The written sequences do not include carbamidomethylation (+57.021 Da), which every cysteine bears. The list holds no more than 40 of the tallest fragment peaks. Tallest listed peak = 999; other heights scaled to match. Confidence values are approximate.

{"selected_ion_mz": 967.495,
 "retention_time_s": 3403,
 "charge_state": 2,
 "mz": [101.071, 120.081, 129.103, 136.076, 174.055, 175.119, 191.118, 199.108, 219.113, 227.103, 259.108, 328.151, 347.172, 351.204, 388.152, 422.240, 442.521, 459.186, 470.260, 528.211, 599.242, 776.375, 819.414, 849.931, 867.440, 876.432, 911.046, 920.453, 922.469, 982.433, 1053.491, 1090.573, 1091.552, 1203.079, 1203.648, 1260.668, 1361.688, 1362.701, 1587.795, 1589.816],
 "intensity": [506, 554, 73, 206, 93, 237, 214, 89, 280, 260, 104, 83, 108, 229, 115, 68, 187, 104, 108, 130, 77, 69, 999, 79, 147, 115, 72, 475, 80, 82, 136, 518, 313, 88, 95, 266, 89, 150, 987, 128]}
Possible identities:
- FAQPETGLGITPGFGGTQR	90%
PTMs: none
Monoisotopic mass: 1932.9694 Da
Bond coverage: 8 of 18
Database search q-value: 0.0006
Source protein: 3-hydroxybutyryl-CoA dehydratase (HMPREF9195_00257, A0AA87TFH5)
Observed mass: 1932.975 Da
Peak annotations:
- 175.119: y1
- 819.414: y8
- 920.453: y9
- 1090.573: y11
- 1203.648: y12
- 1260.668: y13
- 219.113: b2
- 347.172: b3
- 849.931: y17-NH3^2
- 191.118: a2
- 199.108: int TP
- 227.103: int PE
- 328.151: int PET
- 101.071: imm. Q
- 120.081: imm. F

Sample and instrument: Sample conditions: organism: Treponema sp. T19; material: cell pellet. Proteins were digested with trypsin. The data come from Q Exactive.